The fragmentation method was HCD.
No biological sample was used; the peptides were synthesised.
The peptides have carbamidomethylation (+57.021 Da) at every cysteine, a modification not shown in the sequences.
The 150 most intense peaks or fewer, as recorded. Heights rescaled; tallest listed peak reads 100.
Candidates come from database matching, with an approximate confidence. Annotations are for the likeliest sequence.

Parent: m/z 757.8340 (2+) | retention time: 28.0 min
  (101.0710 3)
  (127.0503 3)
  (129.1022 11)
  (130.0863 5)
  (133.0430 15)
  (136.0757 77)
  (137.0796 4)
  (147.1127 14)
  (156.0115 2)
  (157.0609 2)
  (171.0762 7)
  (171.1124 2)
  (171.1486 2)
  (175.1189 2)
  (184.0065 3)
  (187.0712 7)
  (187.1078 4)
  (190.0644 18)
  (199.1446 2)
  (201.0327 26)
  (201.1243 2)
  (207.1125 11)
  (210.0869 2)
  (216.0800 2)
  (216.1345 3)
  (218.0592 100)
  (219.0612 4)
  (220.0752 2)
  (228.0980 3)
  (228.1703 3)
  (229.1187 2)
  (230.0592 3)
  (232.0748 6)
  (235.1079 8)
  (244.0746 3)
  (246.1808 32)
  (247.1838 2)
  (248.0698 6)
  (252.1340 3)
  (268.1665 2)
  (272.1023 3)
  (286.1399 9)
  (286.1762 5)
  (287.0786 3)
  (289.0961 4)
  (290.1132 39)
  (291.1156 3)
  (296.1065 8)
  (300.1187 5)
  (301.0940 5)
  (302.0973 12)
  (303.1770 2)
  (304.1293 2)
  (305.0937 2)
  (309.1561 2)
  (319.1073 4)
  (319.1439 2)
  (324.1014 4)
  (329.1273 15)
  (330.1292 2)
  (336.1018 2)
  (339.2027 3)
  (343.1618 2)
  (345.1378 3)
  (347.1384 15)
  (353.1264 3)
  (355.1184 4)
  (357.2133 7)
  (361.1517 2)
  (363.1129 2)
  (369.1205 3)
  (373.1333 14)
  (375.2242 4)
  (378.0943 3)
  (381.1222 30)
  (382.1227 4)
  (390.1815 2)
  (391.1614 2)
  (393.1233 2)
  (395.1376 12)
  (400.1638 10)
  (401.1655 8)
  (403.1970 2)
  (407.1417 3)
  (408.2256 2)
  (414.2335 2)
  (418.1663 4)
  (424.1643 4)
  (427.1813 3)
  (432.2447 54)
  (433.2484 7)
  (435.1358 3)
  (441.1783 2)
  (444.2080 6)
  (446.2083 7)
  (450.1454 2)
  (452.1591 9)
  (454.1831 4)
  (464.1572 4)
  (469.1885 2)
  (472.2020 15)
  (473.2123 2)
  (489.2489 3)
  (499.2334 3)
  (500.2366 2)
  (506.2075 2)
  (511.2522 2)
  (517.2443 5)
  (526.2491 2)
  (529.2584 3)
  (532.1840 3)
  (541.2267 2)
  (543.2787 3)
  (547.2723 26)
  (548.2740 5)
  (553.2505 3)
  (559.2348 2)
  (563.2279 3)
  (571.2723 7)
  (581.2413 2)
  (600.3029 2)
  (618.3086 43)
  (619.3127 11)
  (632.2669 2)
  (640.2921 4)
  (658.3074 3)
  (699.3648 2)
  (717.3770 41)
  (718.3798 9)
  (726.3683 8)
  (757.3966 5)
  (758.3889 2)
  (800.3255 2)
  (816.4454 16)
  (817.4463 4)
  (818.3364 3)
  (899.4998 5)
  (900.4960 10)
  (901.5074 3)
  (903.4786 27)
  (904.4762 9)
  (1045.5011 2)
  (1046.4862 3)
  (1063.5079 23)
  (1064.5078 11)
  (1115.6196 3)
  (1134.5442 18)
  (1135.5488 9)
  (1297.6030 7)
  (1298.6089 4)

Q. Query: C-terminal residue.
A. Lysine [K].

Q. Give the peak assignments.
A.
m/z 218.06: b2
m/z 136.08: immonium Y
m/z 432.24: y4
m/z 618.31: y6
m/z 717.38: y7
m/z 246.18: y2
m/z 381.12: b3
m/z 903.48: y9
m/z 547.27: y5
m/z 1063.51: y10
m/z 1134.54: y11
m/z 190.06: a2
m/z 816.45: y8
m/z 133.04: immonium C(cam)
m/z 329.13: internal-CSV-H2O
m/z 347.14: internal-CSV
m/z 373.13: internal-ADGE
m/z 147.11: y1
m/z 302.10: internal-DGE
m/z 395.14: internal-CYA
m/z 1064.51: y10 isotope
m/z 129.10: y1-H2O
m/z 207.11: internal-YA-CO
m/z 619.31: y6 isotope
m/z 452.16: b4
m/z 718.38: y7 isotope
m/z 904.48: y9 isotope
m/z 1135.55: y11 isotope
m/z 286.14: internal-VAD
m/z 296.11: internal-CY-CO
m/z 235.11: internal-YA
m/z 401.17: internal-DGEV
m/z 187.07: internal-AD
m/z 433.25: y4 isotope
m/z 357.21: y3-H2O
m/z 446.21: internal-CSVV
m/z 1297.60: y12
m/z 232.07: internal-AC
m/z 248.07: internal-CS
m/z 130.09: y1-NH3
m/z 301.09: internal-ACS-H2O
m/z 548.27: y5 isotope
m/z 286.18: internal-SVV
m/z 424.16: a4
m/z 187.11: internal-SV
m/z 319.11: internal-ACS
m/z 817.45: y8 isotope
m/z 219.06: b2 isotope
m/z 1298.61: y12 isotope
m/z 382.12: b3 isotope
m/z 324.10: internal-CY
m/z 137.08: immonium Y isotope
m/z 375.22: y3
m/z 529.26: y5-H2O
m/z 228.17: y2-H2O
m/z 353.13: a3
m/z 230.06: internal-CS-H2O
m/z 1046.49: y10-NH3
m/z 268.17: internal-SVV-H2O
m/z 600.30: y6-H2O
m/z 699.36: y7-H2O
m/z 220.08: internal-CS-CO
m/z 247.18: y2 isotope
m/z 343.16: internal-VADG
m/z 330.13: internal-CSV-H2O isotope
m/z 199.14: internal-VV
m/z 363.11: b3-H2O
m/z 229.12: internal-EV
m/z 171.11: internal-VA
m/z 201.12: internal-EV-CO
m/z 414.23: y4-H2O
m/z 1045.50: y10-H2O
m/z 171.15: internal-VV-CO

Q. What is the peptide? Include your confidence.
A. GCYACSVVADGEVK
Assignment confidence: 0.99

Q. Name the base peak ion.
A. Peak at m/z 218.0592, assigned b2: the first 2 residues (GC), charge 1+.

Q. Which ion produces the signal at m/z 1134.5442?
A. m/z: 1134.5442 | Ion: y11 | Description: the last 11 residues (ACSVVADGEVK), charge 1+

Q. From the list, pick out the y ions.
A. y1, y2, y3, y4, y5, y6, y7, y8, y9, y10, y11 and y12.

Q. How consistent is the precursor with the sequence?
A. Calculation gives m/z 757.8343, hence an error of -0.4 ppm.